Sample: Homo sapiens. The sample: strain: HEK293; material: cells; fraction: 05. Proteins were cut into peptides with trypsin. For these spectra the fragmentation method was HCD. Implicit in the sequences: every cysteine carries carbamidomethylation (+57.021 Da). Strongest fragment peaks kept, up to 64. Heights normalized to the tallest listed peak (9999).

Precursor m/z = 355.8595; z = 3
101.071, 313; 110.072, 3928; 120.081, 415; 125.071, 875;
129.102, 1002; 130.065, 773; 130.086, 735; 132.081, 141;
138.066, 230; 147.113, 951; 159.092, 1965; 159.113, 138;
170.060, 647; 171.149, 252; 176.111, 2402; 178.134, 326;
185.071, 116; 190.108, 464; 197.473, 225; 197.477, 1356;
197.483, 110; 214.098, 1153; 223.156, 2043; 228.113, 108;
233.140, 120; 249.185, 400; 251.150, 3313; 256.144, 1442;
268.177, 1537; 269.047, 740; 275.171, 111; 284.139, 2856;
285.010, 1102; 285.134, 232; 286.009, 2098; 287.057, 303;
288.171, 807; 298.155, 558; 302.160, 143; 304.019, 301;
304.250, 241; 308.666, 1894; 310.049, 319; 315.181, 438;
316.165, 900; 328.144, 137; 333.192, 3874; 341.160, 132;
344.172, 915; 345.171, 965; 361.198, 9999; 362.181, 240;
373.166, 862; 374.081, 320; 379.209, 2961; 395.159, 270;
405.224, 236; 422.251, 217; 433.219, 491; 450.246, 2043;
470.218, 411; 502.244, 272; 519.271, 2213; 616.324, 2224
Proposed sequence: HIQAPWWK - almost certain
Calculated mass: 1064.5556 Da
Precursor error: +1.0 ppm
Matched intensity: 71%
Bond coverage: 6 of 7
Protein: IQ calmodulin-binding motif-containing protein 1 (IQCB1, Q15051)
Residues: 559-566
Organism: Homo sapiens
Observed mass: 1064.557 Da
Order taken from the database: H1-I2
Peak annotations: 101.071 -> immonium Q, 110.072 -> immonium H, 129.102 -> y1-18, 130.086 -> y1-17, 147.113 -> y1, 159.092 -> immonium W, 190.108 -> b3(2+), 223.156 -> a2, 233.140 -> b2-18, 251.150 -> b2, 256.144 -> int. PW-28, 284.139 -> int. PW, 308.666 -> y4(2+), 315.181 -> y2-18, 316.165 -> y2-17, 333.192 -> y2, 345.171 -> int. WW-28, 361.198 -> b3-18, 362.181 -> b3-17, 373.166 -> int. WW, 379.209 -> b3, 422.251 -> a4, 433.219 -> b4-17, 450.246 -> b4, 470.218 -> int. PWW, 502.244 -> y3-17, 519.271 -> y3, 616.324 -> y4